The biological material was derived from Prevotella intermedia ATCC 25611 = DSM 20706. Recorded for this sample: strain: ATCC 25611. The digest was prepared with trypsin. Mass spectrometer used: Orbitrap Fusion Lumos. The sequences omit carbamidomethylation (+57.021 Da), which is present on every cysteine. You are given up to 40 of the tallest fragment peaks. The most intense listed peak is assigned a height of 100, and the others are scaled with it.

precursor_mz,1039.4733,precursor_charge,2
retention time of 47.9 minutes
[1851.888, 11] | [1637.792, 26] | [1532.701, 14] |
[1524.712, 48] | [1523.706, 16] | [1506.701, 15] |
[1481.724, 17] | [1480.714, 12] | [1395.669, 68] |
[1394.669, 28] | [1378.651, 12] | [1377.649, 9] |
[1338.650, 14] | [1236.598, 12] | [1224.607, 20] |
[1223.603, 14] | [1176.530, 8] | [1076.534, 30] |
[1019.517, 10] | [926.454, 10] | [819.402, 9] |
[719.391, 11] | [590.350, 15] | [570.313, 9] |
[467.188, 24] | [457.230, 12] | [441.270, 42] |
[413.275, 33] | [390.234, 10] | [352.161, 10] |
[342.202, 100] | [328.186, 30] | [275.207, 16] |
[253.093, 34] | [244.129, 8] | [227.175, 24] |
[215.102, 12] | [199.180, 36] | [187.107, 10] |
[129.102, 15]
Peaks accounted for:
1236.598  y11+
1480.714  y13+
253.093  b2+
352.161  b3+
467.188  b4+
129.102  y1-H2O+
1481.724  y13+ M+1
Plausible peptides:
#1 DHVDMPFPQFSATWGQSK, fairly confident
Molecular formula: C94H132N24O28S
Monoisotopic mass: 2076.9364 Da
Backbone bonds with an ion: 5 of 17
Precursor neutral mass: 2076.932 Da
Residues whose order the peaks leave open: D1-H2, P6-F7, P8-K18